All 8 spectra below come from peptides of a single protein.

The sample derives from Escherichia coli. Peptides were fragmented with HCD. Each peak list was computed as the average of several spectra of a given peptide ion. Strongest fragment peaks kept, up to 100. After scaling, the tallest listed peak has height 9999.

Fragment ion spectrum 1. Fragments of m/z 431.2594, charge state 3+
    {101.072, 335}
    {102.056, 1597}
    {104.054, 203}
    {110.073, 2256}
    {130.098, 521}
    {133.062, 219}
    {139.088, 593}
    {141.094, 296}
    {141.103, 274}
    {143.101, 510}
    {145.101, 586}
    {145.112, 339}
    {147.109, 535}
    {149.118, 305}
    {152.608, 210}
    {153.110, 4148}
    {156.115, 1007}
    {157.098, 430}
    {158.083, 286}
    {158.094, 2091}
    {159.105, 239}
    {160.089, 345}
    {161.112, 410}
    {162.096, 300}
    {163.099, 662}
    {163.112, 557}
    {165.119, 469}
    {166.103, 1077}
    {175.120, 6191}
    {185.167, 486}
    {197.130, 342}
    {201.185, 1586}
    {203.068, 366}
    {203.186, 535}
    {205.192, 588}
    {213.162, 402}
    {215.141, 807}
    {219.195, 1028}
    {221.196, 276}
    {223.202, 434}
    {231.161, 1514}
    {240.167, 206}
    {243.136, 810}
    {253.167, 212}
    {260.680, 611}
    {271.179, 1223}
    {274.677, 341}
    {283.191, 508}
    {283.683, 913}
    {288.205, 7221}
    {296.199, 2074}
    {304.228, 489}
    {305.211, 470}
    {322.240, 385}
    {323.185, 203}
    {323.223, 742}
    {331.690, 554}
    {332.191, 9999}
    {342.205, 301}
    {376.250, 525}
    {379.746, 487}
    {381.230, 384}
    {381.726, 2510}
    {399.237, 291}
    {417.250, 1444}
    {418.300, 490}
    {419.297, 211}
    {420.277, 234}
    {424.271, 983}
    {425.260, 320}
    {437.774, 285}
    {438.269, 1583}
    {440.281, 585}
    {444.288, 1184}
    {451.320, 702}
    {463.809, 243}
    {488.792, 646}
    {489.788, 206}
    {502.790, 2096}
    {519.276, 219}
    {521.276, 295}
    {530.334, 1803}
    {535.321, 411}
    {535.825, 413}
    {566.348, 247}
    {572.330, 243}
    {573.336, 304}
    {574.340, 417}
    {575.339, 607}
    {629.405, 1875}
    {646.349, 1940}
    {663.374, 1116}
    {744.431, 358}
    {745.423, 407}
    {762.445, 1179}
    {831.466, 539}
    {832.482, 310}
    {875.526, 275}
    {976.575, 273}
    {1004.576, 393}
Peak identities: 175.120 (y(1)+ +R), 288.205 (y(2)+ +I), 417.250 (y(3)+ +E), 530.334 (y(4)+ +I), 629.405 (y(5)+ +V), 744.431 (y(6)+ +D), 831.466 (y(7)+ +S), 231.161 (b(1)++ +[+304.2054]-R), 274.677 (b(2)++ +S), 663.374 (b(3)+ +D), 332.191 (b(3)++), 762.445 (b(4)+ +V), 381.726 (b(4)++), 875.526 (b(5)+ +I), 438.269 (b(5)++), 1004.576 (b(6)+ +E), 502.790 (b(6)++), 158.094 (y(1)-NH3+), 271.179 (y(2)-NH3+), 399.237 (y(3)-H2O+), 646.349 (b(3)-NH3+), 323.185 (b(3)-H2O++), 745.423 (b(4)-NH3+), 976.575 (a(6)+), 425.260 (precursor-H2O+++), 185.167 (int VI-CO), 203.068 (int SD), 213.162 (int VI), 215.141 (int IE-CO), 243.136 (int IE), 342.205 (int VIE), 102.056 (imm E), 305.211 (cleaved tag), 832.482 (y(7)+ isotope)
Likeliest peptide: [+304.2054]-RSDVIEIR, 99%

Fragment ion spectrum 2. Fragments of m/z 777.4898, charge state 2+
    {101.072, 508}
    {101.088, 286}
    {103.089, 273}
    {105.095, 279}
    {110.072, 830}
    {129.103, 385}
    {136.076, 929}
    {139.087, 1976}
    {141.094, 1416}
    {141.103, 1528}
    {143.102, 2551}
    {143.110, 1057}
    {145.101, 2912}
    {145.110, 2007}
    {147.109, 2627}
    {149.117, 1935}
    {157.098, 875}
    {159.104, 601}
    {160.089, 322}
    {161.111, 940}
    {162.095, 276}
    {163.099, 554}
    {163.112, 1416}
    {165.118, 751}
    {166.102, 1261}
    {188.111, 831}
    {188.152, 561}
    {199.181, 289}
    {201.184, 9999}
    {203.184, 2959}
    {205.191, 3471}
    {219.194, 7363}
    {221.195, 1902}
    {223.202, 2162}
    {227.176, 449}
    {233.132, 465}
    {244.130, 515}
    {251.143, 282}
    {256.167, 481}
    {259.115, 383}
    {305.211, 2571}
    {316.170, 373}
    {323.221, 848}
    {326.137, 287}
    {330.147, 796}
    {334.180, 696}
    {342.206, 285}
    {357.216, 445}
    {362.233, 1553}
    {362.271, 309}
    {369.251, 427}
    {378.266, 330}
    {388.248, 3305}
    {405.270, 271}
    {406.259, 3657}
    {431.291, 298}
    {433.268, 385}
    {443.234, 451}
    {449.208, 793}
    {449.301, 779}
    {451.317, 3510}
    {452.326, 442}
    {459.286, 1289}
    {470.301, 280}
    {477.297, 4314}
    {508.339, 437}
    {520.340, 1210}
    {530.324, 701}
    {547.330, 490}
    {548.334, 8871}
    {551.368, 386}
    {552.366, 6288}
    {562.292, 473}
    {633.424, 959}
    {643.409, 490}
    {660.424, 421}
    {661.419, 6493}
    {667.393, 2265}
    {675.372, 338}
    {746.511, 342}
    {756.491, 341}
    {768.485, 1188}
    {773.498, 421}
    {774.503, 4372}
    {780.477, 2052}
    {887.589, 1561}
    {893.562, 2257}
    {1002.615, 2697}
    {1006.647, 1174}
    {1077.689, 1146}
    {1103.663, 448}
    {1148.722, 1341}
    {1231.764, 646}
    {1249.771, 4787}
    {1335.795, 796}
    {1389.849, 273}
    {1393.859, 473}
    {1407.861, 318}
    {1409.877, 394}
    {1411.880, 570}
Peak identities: 451.317 (y(1)+ +K[+304.2054]), 552.366 (y(2)+ +T), 667.393 (y(3)+ +D), 780.477 (y(4)+ +L), 893.562 (y(5)+ +L), 1006.647 (y(6)+ +I), 1077.689 (y(7)+ +A), 1148.722 (y(8)+ +A), 406.259 (b(1)+ +[+304.2054]-T), 477.297 (b(2)+ +A), 548.334 (b(3)+ +A), 661.419 (b(4)+ +I), 774.503 (b(5)+ +L), 887.589 (b(6)+ +L), 1002.615 (b(7)+ +D), 1103.663 (b(8)+ +T), 459.286 (b(2)-H2O+), 530.324 (b(3)-H2O+), 643.409 (b(4)-H2O+), 756.491 (b(5)-H2O+), 378.266 (a(1)+), 449.301 (a(2)+), 520.340 (a(3)+), 633.424 (a(4)+), 746.511 (a(5)+), 768.485 (precursor-H2O++), 199.181 (int IL-CO), 227.176 (int IL), 256.167 (int AAI), 342.206 (int LLD), 369.251 (int AAIL), 305.211 (cleaved tag), 452.326 (y(1)+ isotope)
Likeliest peptide: [+304.2054]-TAAILLDTK[+304.2054], 99%

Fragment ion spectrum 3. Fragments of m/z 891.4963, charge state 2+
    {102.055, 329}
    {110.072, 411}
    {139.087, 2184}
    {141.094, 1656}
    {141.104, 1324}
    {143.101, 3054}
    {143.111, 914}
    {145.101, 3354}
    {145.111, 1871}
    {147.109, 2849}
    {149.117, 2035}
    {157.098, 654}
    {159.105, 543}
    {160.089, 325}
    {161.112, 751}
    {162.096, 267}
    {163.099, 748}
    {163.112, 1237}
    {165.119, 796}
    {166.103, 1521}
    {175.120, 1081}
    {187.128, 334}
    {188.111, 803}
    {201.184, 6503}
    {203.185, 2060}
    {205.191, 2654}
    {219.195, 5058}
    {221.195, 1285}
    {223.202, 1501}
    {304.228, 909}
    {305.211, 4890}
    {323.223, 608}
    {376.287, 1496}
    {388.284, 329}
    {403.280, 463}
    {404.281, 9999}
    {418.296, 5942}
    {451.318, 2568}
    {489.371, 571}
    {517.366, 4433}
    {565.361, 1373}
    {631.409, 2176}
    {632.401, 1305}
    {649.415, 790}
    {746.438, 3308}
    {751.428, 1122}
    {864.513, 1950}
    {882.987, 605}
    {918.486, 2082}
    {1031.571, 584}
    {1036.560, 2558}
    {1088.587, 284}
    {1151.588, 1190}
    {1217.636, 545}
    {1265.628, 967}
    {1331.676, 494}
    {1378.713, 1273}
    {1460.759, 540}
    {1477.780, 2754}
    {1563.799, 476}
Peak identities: 451.318 (y(1)+ +K[+304.2054]), 565.361 (y(2)+ +N), 751.428 (y(4)+ +GE), 864.513 (y(5)+ +L), 1036.560 (y(7)+ +GD), 1151.588 (y(8)+ +N[+0.9840]), 1265.628 (y(9)+ +N), 1378.713 (y(10)+ +L), 404.281 (b(1)+ +[+304.2054]-V), 517.366 (b(2)+ +L), 631.409 (b(3)+ +N), 746.438 (b(4)+ +N[+0.9840]), 918.486 (b(6)+ +GD), 1031.571 (b(7)+ +L), 1088.587 (b(8)+ +G), 1217.636 (b(9)+ +E), 1331.676 (b(10)+ +N), 376.287 (a(1)+), 489.371 (a(2)+), 882.987 (precursor-NH3++), 102.055 (imm E), 305.211 (cleaved tag)
Likeliest peptide: [+304.2054]-VLNN[+0.9840]GDLGENK[+304.2054], 99%

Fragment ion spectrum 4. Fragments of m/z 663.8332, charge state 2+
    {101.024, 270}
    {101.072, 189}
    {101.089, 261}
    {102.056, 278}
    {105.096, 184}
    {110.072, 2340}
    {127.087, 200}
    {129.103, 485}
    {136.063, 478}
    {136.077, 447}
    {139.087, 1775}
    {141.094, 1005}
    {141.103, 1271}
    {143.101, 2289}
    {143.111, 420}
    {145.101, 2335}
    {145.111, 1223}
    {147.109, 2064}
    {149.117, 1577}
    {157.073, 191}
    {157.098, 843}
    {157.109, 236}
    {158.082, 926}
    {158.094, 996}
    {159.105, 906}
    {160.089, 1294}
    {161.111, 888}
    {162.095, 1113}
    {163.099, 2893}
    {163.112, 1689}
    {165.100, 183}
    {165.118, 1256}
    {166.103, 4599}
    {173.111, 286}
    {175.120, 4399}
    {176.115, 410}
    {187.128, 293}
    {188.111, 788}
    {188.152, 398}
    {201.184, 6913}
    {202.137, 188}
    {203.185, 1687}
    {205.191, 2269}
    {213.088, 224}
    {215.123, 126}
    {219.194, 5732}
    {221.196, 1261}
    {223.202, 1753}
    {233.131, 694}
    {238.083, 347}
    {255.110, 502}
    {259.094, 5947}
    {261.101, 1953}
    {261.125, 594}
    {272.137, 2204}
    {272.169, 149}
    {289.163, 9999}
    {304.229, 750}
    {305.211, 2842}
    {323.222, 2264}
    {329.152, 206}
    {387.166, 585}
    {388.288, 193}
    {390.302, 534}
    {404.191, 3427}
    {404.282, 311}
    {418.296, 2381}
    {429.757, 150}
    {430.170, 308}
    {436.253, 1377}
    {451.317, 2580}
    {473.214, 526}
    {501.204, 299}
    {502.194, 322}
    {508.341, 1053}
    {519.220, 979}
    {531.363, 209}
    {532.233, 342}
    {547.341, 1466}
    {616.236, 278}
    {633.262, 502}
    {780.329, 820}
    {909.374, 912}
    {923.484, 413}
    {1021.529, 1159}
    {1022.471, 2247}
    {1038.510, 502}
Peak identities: 175.120 (y(1)+ +R), 289.163 (y(2)+ +N), 404.191 (y(3)+ +D), 519.220 (y(4)+ +N[+0.9840]), 633.262 (y(5)+ +N), 780.329 (y(6)+ +F), 909.374 (y(7)+ +E), 418.296 (b(1)+ +[+304.2054]-L), 547.341 (b(2)+ +E), 923.484 (b(5)+ +FNN[+0.9840]), 1038.510 (b(6)+ +D), 157.109 (y(1)-H2O+), 158.094 (y(1)-NH3+), 272.137 (y(2)-NH3+), 387.166 (y(3)-NH3+), 501.204 (y(4)-H2O+), 502.194 (y(4)-NH3+), 616.236 (y(5)-NH3+), 390.302 (a(1)+), 102.056 (imm E), 305.211 (cleaved tag)
Likeliest peptide: [+304.2054]-LEFNN[+0.9840]DNR, 99%

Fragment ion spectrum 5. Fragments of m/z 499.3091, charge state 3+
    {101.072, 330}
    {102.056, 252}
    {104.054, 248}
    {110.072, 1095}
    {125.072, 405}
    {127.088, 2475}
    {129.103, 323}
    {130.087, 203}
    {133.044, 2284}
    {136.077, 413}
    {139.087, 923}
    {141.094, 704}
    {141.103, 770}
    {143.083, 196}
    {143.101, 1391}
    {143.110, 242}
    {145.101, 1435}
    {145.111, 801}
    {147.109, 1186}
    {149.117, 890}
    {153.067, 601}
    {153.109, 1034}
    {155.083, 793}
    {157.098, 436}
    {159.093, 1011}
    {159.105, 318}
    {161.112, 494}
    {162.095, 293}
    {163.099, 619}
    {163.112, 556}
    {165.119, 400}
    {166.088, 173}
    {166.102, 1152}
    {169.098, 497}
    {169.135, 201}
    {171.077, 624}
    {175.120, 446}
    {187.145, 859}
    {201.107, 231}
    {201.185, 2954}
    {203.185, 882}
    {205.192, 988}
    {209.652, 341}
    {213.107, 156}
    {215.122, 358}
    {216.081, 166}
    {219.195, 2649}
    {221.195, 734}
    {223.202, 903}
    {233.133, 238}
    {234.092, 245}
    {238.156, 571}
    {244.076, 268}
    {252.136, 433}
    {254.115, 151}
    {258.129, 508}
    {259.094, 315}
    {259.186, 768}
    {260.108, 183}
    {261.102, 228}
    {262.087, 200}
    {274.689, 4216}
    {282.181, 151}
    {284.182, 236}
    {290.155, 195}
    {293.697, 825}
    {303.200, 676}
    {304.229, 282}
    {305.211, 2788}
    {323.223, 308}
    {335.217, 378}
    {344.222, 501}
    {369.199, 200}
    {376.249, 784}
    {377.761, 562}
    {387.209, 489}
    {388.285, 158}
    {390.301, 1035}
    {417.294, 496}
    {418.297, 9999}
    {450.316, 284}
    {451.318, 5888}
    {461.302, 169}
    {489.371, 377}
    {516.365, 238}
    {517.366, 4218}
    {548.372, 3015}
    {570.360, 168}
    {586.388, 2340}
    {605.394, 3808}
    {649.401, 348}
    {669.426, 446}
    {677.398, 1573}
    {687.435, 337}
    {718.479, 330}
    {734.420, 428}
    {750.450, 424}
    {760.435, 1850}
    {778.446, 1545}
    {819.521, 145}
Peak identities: 451.318 (y(1)+ +K[+304.2054]), 548.372 (y(2)+ +P), 274.689 (y(2)++), 605.394 (y(3)+ +G), 303.200 (y(3)++), 718.479 (y(4)+ +I), 819.521 (y(5)+ +T), 418.297 (b(1)+ +[+304.2054]-I), 517.366 (b(2)+ +V), 677.398 (b(3)+ +C[+57.0215]), 778.446 (b(4)+ +T), 760.435 (b(4)-H2O+), 390.301 (a(1)+), 489.371 (a(2)+), 649.401 (a(3)+), 750.450 (a(4)+), 127.088 (int GP-CO), 155.083 (int GP), 234.092 (int C[+57.0215]T-CO), 244.076 (int C[+57.0215]T-H2O), 260.108 (int VC[+57.0215]), 262.087 (int C[+57.0215]T), 133.044 (imm C(cam)), 305.211 (cleaved tag)
Likeliest peptide: [+304.2054]-IVC[+57.0215]TIGPK[+304.2054], 99%

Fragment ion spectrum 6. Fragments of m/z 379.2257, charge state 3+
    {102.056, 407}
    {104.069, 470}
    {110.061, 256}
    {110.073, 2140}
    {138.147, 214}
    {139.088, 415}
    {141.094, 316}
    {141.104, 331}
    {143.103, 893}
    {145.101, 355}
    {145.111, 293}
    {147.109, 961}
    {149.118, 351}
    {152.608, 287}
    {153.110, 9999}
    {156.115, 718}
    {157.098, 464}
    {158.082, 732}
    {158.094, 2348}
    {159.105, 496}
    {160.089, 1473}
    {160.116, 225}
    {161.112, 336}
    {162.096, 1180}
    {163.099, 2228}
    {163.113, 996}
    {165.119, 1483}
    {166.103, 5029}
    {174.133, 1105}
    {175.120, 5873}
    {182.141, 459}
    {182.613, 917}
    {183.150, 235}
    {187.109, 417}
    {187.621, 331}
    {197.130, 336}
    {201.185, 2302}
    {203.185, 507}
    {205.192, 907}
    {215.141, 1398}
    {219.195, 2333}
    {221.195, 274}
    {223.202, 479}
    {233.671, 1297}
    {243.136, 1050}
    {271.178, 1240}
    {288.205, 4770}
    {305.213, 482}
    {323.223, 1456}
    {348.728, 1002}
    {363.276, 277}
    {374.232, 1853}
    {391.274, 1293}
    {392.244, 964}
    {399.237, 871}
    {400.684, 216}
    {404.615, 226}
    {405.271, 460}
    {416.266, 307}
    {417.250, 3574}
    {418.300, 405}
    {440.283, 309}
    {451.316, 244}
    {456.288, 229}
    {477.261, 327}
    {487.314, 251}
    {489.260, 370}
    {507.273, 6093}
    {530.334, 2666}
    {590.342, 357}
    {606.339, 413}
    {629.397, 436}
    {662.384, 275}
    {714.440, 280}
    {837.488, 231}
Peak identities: 175.120 (y(1)+ +R), 288.205 (y(2)+ +I), 417.250 (y(3)+ +E), 530.334 (y(4)+ +I), 629.397 (y(5)+ +V), 392.244 (b(1)+ +[+304.2054]-S), 507.273 (b(2)+ +D), 606.339 (b(3)+ +V), 158.094 (y(1)-NH3+), 271.178 (y(2)-NH3+), 399.237 (y(3)-H2O+), 489.260 (b(2)-H2O+), 102.056 (imm E), 305.213 (cleaved tag)
Likeliest peptide: [+304.2054]-SDVIEIR, 99%

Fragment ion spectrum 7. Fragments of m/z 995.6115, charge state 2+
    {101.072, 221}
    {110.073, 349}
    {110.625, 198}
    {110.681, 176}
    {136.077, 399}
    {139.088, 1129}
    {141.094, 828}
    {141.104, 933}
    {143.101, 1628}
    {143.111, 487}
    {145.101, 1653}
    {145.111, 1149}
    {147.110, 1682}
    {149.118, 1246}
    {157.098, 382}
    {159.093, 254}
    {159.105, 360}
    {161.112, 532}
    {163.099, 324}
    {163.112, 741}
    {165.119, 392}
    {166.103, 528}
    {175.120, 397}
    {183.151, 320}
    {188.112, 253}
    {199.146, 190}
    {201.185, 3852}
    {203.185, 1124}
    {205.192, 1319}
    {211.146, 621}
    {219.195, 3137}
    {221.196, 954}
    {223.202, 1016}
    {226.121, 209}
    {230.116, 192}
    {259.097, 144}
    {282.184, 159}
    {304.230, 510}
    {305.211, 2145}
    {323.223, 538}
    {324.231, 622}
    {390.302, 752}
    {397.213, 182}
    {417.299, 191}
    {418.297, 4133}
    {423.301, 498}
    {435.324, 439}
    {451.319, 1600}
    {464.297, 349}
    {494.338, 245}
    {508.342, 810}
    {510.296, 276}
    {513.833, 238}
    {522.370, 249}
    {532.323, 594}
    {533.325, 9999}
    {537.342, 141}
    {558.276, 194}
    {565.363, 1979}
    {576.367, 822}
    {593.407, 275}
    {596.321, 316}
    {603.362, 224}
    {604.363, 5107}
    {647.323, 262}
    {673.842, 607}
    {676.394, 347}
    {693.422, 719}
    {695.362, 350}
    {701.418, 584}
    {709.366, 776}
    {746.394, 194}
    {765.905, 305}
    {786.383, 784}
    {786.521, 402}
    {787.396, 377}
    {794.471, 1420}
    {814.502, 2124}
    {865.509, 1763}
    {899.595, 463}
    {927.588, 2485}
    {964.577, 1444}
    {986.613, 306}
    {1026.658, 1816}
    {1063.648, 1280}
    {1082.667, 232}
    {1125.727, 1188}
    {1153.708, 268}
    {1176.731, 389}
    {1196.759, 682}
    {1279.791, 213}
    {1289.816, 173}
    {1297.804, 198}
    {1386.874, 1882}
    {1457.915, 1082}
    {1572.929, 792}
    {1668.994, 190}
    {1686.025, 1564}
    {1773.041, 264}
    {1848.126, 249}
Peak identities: 451.319 (y(1)+ +K[+304.2054]), 508.342 (y(2)+ +G), 565.363 (y(3)+ +G), 693.422 (y(4)+ +Q), 794.471 (y(5)+ +T), 865.509 (y(6)+ +A), 964.577 (y(7)+ +V), 1063.648 (y(8)+ +V), 532.323 (y(8)++), 1176.731 (y(9)+ +I), 1289.816 (y(10)+ +L), 1386.874 (y(11)+ +P), 1457.915 (y(12)+ +A), 1572.929 (y(13)+ +D), 418.297 (b(1)+ +[+304.2054]-L), 533.325 (b(2)+ +D), 604.363 (b(3)+ +A), 701.418 (b(4)+ +P), 814.502 (b(5)+ +L), 927.588 (b(6)+ +I), 1026.658 (b(7)+ +V), 1125.727 (b(8)+ +V), 1196.759 (b(9)+ +A), 1297.804 (b(10)+ +T), 676.394 (y(4)-NH3+), 1279.791 (b(10)-H2O+), 390.302 (a(1)+), 576.367 (a(3)+), 899.595 (a(6)+), 986.613 (precursor-H2O++), 183.151 (int PL-CO), 199.146 (int VV), 211.146 (int PL), 230.116 (int TQ), 282.184 (int APL), 324.231 (int PLI), 397.213 (int DAPL), 423.301 (int PLIV), 522.370 (int PLIVV), 593.407 (int PLIVVA), 101.072 (imm Q), 305.211 (cleaved tag)
Likeliest peptide: [+304.2054]-LDAPLIVVATQGGK[+304.2054], 99%

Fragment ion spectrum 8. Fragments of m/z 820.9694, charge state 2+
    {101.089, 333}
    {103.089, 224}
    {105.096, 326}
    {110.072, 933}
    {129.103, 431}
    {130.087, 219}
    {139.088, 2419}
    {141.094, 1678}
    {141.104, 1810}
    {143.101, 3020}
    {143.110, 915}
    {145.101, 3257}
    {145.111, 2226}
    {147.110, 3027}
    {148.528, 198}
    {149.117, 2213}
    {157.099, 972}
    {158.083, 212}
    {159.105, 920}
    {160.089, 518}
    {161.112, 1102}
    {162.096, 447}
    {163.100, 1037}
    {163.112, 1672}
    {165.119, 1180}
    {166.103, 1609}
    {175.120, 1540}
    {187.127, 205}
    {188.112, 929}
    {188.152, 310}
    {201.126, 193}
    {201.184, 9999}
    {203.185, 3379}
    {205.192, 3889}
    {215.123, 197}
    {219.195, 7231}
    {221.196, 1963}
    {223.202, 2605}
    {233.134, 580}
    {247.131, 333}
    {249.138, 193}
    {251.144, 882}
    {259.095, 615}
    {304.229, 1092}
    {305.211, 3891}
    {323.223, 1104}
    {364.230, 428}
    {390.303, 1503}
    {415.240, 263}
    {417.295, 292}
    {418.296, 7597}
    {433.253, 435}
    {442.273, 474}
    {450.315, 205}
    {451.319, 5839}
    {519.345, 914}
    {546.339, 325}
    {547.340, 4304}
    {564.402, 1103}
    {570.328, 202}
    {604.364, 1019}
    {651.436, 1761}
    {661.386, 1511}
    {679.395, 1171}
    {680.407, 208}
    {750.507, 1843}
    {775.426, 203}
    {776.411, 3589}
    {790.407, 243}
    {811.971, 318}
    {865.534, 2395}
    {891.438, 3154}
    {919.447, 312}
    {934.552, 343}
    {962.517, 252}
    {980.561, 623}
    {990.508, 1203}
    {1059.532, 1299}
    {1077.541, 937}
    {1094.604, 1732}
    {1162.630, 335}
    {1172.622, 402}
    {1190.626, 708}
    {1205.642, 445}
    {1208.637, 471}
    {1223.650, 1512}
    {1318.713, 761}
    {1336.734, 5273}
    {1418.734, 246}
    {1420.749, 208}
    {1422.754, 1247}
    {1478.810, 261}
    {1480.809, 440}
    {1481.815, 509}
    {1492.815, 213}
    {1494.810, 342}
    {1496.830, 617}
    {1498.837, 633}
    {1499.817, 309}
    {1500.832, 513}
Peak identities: 451.319 (y(1)+ +K[+304.2054]), 564.402 (y(2)+ +L), 651.436 (y(3)+ +S), 750.507 (y(4)+ +V), 865.534 (y(5)+ +D), 980.561 (y(6)+ +N[+0.9840]), 1094.604 (y(8)+ +GG), 1223.650 (y(9)+ +E), 418.296 (b(1)+ +[+304.2054]-L), 547.340 (b(2)+ +E), 604.364 (b(3)+ +G), 661.386 (b(4)+ +G), 776.411 (b(5)+ +N[+0.9840]), 891.438 (b(6)+ +D), 990.508 (b(7)+ +V), 1077.541 (b(8)+ +S), 1190.626 (b(9)+ +L), 1205.642 (y(9)-H2O+), 1059.532 (b(8)-H2O+), 1172.622 (b(9)-H2O+), 390.303 (a(1)+), 519.345 (a(2)+), 962.517 (a(7)+), 1162.630 (a(9)+), 811.971 (precursor-H2O++), 305.211 (cleaved tag)
Likeliest peptide: [+304.2054]-LEGGN[+0.9840]DVSLK[+304.2054], 99%

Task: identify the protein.
Pyruvate kinase I (pykF, P0AD61).

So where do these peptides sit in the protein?
IVCTIGPK (6-13), TAAILLDTK (60-68), LEGGNDVSLK (77-86), VLNNGDLGENK (146-156), RSDVIEIR (197-204), SDVIEIR (198-204), LEFNNDNR (343-350), LDAPLIVVATQGGK (369-382).

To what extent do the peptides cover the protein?
covered=68; length=470 residues; coverage=14%